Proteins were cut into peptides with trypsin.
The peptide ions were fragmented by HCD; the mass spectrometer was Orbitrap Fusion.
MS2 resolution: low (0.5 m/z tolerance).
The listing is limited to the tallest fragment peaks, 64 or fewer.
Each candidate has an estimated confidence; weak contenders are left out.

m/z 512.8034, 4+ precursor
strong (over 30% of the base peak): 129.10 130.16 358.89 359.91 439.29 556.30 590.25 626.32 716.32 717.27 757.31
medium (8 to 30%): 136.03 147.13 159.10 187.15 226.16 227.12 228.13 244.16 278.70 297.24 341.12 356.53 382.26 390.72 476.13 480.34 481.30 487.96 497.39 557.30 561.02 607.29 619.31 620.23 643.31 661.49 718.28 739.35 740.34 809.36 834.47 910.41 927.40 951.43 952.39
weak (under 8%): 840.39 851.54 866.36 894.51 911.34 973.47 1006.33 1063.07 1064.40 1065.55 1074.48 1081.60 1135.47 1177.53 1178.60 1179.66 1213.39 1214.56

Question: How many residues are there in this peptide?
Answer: It has 19 residues.

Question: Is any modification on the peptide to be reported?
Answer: No modifications to list.

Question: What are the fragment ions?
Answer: y1 147.13, y5 556.30, y5^2 278.70, y6 643.31, y7 757.31, y9 927.40, y10 1074.48, b2 228.13, b7^2 390.72, b8^2 439.29, b9^2 487.96, b11 1178.60, b11^2 590.25, y1-18 129.10, y7-18 739.35, a3 297.24, b18^2 or y18-18^2 951.43, y5 13C 557.30, b11 13C 1179.66

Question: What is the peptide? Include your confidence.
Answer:
#1 KVPVKDLPPFGINSPQALK (confidence 99%)

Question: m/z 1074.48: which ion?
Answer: The signal at m/z 1074.48 is annotated y10: the last 10 residues (FGINSPQALK), charge 1+.

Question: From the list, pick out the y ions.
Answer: y1, y5, y6, y7, y9 and y10.